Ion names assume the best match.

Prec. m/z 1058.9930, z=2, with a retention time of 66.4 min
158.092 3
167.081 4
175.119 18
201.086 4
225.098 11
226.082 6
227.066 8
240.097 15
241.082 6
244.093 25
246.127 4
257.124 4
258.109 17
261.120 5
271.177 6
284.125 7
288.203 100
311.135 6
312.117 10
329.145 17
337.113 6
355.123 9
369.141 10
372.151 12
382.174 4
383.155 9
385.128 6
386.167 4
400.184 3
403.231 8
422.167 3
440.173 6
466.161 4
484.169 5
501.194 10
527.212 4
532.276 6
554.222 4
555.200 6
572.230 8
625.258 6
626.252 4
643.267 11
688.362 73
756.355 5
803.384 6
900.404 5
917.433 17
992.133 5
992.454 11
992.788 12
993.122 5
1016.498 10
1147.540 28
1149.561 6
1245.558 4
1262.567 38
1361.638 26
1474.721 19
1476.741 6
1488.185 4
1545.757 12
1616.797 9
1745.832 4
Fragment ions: 175.12 = y1+ +R, 288.20 = y2+ +L, 403.23 = y3+ +D, 532.28 = y4+ +E, 688.36 = y6+ +GV, 803.38 = y7+ +D, 917.43 = y8+ +N, 1016.50 = y9+ +V, 1147.54 = y10+ +M, 1262.57 = y11+ +D, 1361.64 = y12+ +V, 1474.72 = y13+ +L, 1545.76 = y14+ +A, 1616.80 = y15+ +A, 1745.83 = y16+ +E, 244.09 = b2+ +DQ, 372.15 = b3+ +Q, 501.19 = b4+ +E, 572.23 = b5+ +A, 643.27 = b6+ +A, 756.36 = b7+ +L, 158.09 = y1-NH3+, 271.18 = y2-NH3+, 900.40 = y8-NH3+, 226.08 = b2-H2O+, 227.07 = b2-NH3+, 355.12 = b3-NH3+, 484.17 = b4-NH3+, 554.22 = b5-H2O+, 555.20 = b5-NH3+, 625.26 = b6-H2O+, 201.09 = internal EA, 240.10 = internal QE-H2O, 257.12 = internal QQ, 258.11 = internal QE, 311.14 = internal QEA-H2O, 329.15 = internal QEA, 386.17 = internal QQE, 400.18 = internal QEAA
Rank 1: DQQEAALVDMVNDGVEDLR - secure
Bonds covered: 16 of 18; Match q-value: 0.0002; Protein's organism: Homo sapiens; Residues whose order the peaks leave open: D1-Q2, G14-V15

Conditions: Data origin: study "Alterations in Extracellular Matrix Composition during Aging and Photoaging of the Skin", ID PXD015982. The origin of the sample is Homo sapiens. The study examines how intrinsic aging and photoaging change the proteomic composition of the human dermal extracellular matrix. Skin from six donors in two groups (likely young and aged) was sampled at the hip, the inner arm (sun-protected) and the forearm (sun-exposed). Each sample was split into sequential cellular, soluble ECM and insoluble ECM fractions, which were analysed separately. Cryo-milled skin was extracted step-wise into a cellular fraction (NaCl/CHAPS), a soluble ECM fraction (chaotrope) and an insoluble ECM fraction (CNBr digest). Each fraction was digested by FASP with trypsin and analysed by nanoLC C18 120-min gradient on an LTQ Orbitrap Velos with top-20 CID. Recorded for this sample: material: skin, inner arm (sun-protected); extract: cellular fraction (NaCl/CHAPS). Cleavage enzyme: trypsin. Measurements were performed with LTQ Orbitrap Velos as the instrument.